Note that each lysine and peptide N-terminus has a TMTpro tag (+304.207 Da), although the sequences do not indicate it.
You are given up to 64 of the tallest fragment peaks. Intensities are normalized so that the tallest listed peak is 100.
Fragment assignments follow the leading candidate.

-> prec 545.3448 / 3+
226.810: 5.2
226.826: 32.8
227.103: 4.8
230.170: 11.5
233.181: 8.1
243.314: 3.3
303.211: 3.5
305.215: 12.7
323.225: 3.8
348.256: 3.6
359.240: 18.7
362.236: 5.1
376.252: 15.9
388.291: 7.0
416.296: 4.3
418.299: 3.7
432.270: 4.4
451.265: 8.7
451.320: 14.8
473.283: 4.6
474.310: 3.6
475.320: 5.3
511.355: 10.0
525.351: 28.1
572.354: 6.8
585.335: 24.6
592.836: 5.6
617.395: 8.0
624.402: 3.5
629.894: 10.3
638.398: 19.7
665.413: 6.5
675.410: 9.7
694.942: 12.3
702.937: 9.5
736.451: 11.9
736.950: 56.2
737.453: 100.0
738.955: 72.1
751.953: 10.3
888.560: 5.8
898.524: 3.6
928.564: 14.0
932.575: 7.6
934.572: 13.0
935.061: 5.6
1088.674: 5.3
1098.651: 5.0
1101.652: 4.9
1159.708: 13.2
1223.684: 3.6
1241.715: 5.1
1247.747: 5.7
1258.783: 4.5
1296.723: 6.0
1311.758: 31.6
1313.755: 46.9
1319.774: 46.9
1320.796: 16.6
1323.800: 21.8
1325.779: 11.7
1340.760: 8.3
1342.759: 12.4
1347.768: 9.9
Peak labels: b5++ 525.35, y5 585.34, b7++ 638.40, y3 359.24, b1 376.25, y8 1159.71, whole tag 305.22, b8++ 694.94, y9++ 629.89, b4 617.40, b2 475.32, y7 1088.67, y9 1258.78, a1 348.26
Ranked matches: {"AVAAKPELAR": "99%"}
Modified residues: only the fixed ones; Formula: C61[13C]14H130N16[15N]4O19; Monoisotopic mass: 1633.0172 Da; Mass error: -2.8 ppm; Backbone bonds with an ion: 7 of 9; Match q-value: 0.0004; Source protein: Uncharacterized protein (Bd2132, Q6ML85); Taxon: Bdellovibrio bacteriovorus; Order taken from the database: P6-E7, A9-R10

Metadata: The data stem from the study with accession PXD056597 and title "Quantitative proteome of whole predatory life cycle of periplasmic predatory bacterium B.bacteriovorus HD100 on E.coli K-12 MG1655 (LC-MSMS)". The sample is from Bdellovibrio bacteriovorus HD100. The sample: strain: HD100 and K-12 MG1655; material: cell pellet; genotype: wild type; medium: Ca/HEPES buffer. Proteolysis: trypsin. The experiment used Orbitrap Fusion Lumos as its mass spectrometer.